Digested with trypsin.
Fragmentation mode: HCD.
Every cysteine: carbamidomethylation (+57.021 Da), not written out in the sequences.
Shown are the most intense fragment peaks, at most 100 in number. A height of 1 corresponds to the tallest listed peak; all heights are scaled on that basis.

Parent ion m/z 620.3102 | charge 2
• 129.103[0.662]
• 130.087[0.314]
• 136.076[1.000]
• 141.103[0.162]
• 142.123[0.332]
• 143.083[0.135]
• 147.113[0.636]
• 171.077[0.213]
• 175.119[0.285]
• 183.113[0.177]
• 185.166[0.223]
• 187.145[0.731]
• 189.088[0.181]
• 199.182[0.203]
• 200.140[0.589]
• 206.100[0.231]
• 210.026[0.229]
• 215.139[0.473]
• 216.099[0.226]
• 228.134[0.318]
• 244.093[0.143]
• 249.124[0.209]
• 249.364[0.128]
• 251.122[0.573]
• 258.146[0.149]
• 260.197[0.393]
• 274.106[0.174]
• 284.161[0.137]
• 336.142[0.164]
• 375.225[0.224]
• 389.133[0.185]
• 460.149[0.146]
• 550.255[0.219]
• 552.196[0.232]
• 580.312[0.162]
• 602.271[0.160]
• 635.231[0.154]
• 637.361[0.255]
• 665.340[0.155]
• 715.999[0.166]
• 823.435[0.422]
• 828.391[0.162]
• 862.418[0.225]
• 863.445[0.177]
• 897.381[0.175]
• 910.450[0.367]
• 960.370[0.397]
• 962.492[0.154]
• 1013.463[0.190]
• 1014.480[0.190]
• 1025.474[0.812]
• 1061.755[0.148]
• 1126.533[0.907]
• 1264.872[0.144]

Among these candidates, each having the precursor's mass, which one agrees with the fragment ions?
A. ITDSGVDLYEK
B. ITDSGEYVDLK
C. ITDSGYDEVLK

Choice B, ITDSGEYVDLK. Compare the matched b and y ions: 6 for A, 9 for B and 7 for C.

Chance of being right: 99%
Fragment matches: y1-H2O at 129.103 | y1-NH3 at 130.087 | Y immonium at 136.076 | y1 at 147.113 | a2 at 187.145 | b2 at 215.139 | y2 at 260.197 | SGE internal at 274.106 | y3 at 375.225 | DSGE internal at 389.133 | y5 at 637.361 | y7 at 823.435 | y8 at 910.450 | y9 at 1025.474 | y10 at 1126.533